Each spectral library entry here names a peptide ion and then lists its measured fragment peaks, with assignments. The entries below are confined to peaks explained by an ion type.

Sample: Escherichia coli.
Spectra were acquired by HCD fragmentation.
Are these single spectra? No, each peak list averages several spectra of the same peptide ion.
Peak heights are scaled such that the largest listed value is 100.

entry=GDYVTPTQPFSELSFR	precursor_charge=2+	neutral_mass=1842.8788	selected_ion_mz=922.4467
136.076|81 = imm. Y
175.120|11 = y(1)
217.082|3 = int(SE)
230.114|3 = int(TQ)
235.145|11 = int(YV-CO)
263.139|7 = int(YV)
308.125|4 = a(3)
322.188|3 = y(2)
336.120|47 = b(3)
364.187|8 = int(YVT)
407.193|8 = a(4)
409.221|6 = y(3)
428.214|4 = int(TPTQ)
435.188|11 = b(4)
508.239|7 = a(5)
518.224|6 = b(5)-H2O
522.304|7 = y(4)
536.235|16 = b(5)
546.778|4 = y(9)-H2O²⁺
651.347|3 = y(5)
654.833|11 = y(11)²⁺
705.357|7 = y(12)²⁺
738.378|6 = y(6)
885.447|4 = y(7)
982.499|66 = y(8)
1093.535|3 = y(9)-NH3
1110.558|8 = y(9)
1211.607|8 = y(10)
1290.652|4 = y(11)-H2O
1291.642|5 = y(11)-NH3
1308.660|100 = y(11)
1409.708|28 = y(12)
P(correct): 99%

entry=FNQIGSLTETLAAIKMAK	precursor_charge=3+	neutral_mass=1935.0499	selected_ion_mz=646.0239
101.072|40 = imm. Q
120.081|100 = imm. F
147.113|30 = y(1)
243.111|25 = int(NQ)
262.120|45 = b(2)
390.174|26 = b(3)
477.284|22 = y(4)
661.399|28 = y(6)
717.406|57 = y(14)²⁺
732.441|62 = y(7)
946.572|45 = y(9)
1176.674|29 = y(11)
P(correct): 99%

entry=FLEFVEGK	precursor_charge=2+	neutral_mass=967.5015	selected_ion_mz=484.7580
186.123|6 = y(2)-H2O
201.122|3 = int(VE-CO)
204.133|31 = y(2)
215.138|5 = int(LE-CO)
219.149|5 = int(FV-CO)
229.117|5 = int(VE)
233.164|100 = a(2)
243.133|6 = int(LE)
247.144|4 = int(FV)
249.122|6 = int(EF-CO)
259.109|2 = int(EF-H2O)
261.158|22 = b(2)
277.117|14 = int(EF)
286.139|4 = int(VEG)
315.165|28 = y(3)-H2O
333.175|31 = y(3)
390.200|9 = b(3)
432.243|20 = y(4)
505.229|3 = int(EFVE)
579.311|29 = y(5)
690.343|18 = y(6)-H2O
708.353|72 = y(6)
821.437|22 = y(7)
P(correct): 99%